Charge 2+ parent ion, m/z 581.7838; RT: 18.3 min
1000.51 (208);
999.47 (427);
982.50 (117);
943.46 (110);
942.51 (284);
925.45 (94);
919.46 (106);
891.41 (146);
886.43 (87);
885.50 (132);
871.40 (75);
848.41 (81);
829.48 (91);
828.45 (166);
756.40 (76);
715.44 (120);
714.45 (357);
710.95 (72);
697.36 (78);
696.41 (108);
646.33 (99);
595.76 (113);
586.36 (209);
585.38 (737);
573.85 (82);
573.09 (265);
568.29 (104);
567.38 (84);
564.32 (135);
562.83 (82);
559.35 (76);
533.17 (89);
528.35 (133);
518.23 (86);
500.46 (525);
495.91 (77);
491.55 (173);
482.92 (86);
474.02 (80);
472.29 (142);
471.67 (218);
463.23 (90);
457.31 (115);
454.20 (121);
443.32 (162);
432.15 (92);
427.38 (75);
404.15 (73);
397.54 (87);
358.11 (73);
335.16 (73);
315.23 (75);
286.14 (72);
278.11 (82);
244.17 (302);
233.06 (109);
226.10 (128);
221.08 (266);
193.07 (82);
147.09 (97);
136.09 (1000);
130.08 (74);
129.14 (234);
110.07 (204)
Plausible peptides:
* YGGGNEGGRAPK	near certain, 99%
PTMs: none
Precursor mass error: +0.3 ppm
Bond coverage: 10 of 11
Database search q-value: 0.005
Source protein: Heterogeneous nuclear ribonucleoprotein L (Hnrnpl, Q8R081)
Residues the ladder does not order: G8-R9
Matched peaks: y1-H2O at 129.14, y1 at 147.09, a2 at 193.07, b2 at 221.08, y2-H2O at 226.10, y2 at 244.17, b3 at 278.11, y3 at 315.23, b4 at 335.16, b5-NH3 at 432.15, y9++ at 443.32, y11++ at 500.46, y5 at 528.35, prec-H2O++ at 573.09, y6 at 585.38, y6 13C at 586.36, y7-H2O at 696.41, y7 at 714.45, y7 13C at 715.44, y8 at 828.45, y8 13C at 829.48, b9 at 848.41, y9 at 885.50, y9 13C at 886.43, a10 at 891.41, b10 at 919.46, y10-NH3 at 925.45, y10 at 942.51, y10 13C at 943.46, y11-NH3 at 982.50, y11 at 999.47, y11 13C at 1000.51

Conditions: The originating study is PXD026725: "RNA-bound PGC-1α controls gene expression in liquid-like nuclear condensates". Species sampled: Mus musculus. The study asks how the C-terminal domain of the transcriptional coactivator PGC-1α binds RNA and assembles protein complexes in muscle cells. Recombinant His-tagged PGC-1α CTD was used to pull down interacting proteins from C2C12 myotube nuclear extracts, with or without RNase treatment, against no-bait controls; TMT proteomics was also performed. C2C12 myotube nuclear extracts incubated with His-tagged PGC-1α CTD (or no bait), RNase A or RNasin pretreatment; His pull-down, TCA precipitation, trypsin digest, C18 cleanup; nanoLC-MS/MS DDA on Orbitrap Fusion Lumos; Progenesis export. The digest was prepared with trypsin. Fragment masses are of low resolution, good to about 0.5 m/z.